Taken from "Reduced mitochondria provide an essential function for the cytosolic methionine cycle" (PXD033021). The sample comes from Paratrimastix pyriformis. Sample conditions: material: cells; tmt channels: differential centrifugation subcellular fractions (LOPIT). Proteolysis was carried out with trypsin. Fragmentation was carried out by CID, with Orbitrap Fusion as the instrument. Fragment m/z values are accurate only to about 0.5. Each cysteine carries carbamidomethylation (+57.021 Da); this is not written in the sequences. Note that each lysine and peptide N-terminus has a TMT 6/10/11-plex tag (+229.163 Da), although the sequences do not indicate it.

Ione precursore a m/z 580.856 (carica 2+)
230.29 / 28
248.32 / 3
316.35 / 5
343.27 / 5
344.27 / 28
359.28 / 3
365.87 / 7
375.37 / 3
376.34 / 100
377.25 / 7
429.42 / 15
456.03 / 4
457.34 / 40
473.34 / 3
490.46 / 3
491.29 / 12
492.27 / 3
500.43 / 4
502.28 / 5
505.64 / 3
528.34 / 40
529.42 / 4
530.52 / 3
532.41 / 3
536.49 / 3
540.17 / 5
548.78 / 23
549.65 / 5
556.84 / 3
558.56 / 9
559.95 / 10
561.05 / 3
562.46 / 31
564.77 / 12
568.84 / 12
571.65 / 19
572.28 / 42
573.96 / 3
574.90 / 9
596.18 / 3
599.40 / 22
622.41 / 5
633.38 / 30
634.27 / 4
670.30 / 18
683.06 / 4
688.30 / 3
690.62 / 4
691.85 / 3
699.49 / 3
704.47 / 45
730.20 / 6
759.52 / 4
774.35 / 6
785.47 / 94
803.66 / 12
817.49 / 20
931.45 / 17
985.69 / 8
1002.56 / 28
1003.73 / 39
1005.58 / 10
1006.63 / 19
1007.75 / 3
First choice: NLAAADK - confident, 99%
PTMs: only the fixed ones
Backbone bonds with an ion: 6 of 6
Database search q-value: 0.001
Protein: Growth hormone-regulated TBC protein 1 (PAPYR_4765, A0ABQ8UJ36)
Residues: 522-528
Stretches of unproven order: none
Fragment assignments: 376.34 (y1), 785.47 (b6), 704.47 (y5), 572.28 (prec-H2O^2), 528.34 (b3), 457.34 (b2), 562.46 (y3), 633.38 (y4), 344.27 (b1), 599.40 (b4), 817.49 (y6), 670.30 (b5), 429.42 (a2), 491.29 (y2), 377.25 (y1+i), 316.35 (a1), 500.43 (a3), 634.27 (y4+i), 529.42 (b3+i), 359.28 (y1-NH3), 492.27 (y2+i), 473.34 (y2-H2O)